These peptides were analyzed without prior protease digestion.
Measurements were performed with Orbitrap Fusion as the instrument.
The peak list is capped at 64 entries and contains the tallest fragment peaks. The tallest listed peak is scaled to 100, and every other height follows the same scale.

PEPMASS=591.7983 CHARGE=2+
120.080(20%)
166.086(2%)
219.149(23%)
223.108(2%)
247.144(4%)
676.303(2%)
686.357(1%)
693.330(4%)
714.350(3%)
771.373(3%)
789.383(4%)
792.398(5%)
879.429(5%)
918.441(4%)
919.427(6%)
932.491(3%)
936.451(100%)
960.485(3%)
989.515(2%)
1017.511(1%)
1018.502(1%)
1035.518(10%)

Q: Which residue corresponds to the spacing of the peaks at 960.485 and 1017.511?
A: The gap is 57.026, which matches glycine (G), residue mass 57.021.

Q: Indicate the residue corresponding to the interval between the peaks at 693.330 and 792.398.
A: Spacing 99.068 -> valine (V), residue mass 99.068.

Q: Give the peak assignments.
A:
166.09: y1
223.11: y2
693.33: y6
792.40: y7
879.43: y8
936.45: y9
1035.52: y10
247.14: b2
960.49: b9
1017.51: b10
676.30: y6-17
918.44: y9-18
919.43: y9-17
219.15: a2
932.49: a9
989.52: a10
120.08: Imm-F
1018.50: b10 iso1

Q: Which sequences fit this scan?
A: FVGSVREGQGF - secure

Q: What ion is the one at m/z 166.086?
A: The peak at m/z 166.086 is the ion y1, which here means the last residue (F), charge 1+.

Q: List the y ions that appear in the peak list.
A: y1, y2, y6, y7, y8, y9 and y10.